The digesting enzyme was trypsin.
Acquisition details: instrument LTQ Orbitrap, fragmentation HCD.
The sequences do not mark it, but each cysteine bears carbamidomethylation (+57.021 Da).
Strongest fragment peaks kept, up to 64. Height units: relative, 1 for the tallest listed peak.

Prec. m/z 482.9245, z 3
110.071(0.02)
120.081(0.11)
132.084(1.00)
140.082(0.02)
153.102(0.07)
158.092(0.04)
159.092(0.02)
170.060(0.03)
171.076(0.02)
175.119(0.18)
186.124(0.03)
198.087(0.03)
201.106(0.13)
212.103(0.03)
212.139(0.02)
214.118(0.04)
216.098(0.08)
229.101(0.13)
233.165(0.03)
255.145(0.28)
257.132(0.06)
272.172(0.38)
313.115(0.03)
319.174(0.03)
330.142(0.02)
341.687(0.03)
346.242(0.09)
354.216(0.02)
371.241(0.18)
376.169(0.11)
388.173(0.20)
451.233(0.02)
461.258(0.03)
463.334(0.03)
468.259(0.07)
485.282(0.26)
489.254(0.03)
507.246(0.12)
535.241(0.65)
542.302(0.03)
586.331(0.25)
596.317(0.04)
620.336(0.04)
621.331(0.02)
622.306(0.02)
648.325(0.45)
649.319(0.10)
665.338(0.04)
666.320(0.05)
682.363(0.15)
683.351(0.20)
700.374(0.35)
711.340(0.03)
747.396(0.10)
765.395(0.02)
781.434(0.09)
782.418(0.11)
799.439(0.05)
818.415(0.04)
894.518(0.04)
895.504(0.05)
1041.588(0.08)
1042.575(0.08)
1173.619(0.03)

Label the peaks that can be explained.
mz,ion
120.081,immonium F
132.084,a1
158.092,y1-17
175.119,y1
186.124,y3^2+
198.087,internal-NT-18
201.106,internal-PM-28
214.118,internal-VN
216.098,internal-NT
229.101,internal-PM
255.145,y2-17
257.132,b2
272.172,y2
330.142,internal-NTN
341.687,y6-18^2+
354.216,y3-17
371.241,y3
376.169,internal-PMF
388.173,b3
468.259,y4-17
485.282,y4
489.254,internal-PMFI
507.246,a4
535.241,b4
586.331,y5
648.325,b5
682.363,y6-18
683.351,y6-17
700.374,y6
747.396,b6
781.434,y7-18
782.418,y7-17
799.439,y7
894.518,y8-18
895.504,y8-17
1041.588,y9-18
1042.575,y9-17
1173.619,y10-17

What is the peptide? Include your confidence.
[Dimethyl]-MPMFIVNTNVPR - 90%

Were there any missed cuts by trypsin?
None were missed.

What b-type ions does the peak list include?
b2, b3, b4, b5 and b6.

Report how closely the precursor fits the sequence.
A theoretical m/z of 482.9247 puts the error at -0.4 ppm.

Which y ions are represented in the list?
y1, y2, y3, y4, y5, y6 and y7.